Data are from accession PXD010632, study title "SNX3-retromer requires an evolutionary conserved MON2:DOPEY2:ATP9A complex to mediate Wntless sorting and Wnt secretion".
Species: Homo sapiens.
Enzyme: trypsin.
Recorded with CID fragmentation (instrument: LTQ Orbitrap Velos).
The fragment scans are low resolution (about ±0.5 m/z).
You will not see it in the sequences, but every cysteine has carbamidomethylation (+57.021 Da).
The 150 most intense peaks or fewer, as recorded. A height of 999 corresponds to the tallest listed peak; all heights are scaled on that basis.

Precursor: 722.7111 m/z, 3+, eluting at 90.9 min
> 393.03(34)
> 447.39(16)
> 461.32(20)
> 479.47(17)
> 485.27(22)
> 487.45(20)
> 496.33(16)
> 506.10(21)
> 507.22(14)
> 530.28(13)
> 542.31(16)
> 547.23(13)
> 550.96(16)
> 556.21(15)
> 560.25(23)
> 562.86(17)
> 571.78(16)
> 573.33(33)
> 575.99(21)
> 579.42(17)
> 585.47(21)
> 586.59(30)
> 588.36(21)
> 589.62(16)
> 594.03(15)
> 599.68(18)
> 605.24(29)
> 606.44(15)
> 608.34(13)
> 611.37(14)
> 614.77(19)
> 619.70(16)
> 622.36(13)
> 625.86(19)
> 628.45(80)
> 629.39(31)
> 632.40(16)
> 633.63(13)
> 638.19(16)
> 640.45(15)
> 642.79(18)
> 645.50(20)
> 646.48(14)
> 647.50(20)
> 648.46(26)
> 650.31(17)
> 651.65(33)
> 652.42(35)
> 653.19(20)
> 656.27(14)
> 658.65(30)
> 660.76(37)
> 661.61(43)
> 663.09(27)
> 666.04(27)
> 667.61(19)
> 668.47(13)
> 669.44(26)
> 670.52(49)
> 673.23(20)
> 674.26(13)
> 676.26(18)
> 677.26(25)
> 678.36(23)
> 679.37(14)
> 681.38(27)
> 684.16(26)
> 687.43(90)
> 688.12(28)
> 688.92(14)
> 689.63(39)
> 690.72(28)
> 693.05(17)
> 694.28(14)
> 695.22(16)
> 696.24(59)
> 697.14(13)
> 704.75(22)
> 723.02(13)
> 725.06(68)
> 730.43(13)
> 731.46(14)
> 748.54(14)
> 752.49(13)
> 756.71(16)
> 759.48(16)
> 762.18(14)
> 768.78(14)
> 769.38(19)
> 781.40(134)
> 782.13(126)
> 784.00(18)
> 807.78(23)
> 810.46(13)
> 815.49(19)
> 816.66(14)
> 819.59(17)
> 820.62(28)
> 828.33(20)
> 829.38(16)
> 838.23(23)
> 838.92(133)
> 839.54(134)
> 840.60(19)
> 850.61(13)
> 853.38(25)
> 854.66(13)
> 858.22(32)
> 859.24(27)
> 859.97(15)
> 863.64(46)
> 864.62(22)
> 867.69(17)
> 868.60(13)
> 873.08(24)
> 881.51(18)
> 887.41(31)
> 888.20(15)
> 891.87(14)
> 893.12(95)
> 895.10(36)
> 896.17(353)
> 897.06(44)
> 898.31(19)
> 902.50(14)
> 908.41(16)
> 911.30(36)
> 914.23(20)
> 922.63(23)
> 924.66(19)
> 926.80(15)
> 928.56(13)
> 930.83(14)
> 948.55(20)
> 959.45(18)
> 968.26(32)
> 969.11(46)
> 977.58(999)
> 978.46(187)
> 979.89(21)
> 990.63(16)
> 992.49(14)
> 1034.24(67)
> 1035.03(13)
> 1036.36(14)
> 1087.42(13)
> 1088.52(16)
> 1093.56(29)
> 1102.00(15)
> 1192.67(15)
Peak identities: 605.24 = b5, 606.44 = b5 M+1, 687.43 = y12-H2O 2+, 725.06 = y13 2+, 781.40 = y14 2+, 838.92 = y15 2+, 896.17 = y16 2+, 977.58 = y17 2+, 1093.56 = y9
Match: VLYNDLGAQVTEGK[Label:13C(6)15N(2)]QDLER[Label:13C(6)15N(4)]
Estimated confidence: 99%
PTMs: a heavy SILAC label on K14 and a heavy SILAC label on R19
Elemental formula: C80[13C]12H150N20[15N]6O33
Calculated monoisotopic mass: 2165.1083 Da
Mass error: +1.4 ppm
Backbone bonds with an ion: 6 of 18
Taxon: Homo sapiens
Precursor neutral mass: 2165.111 Da
Order taken from the database: V1-L2, G7-V10, T11-R19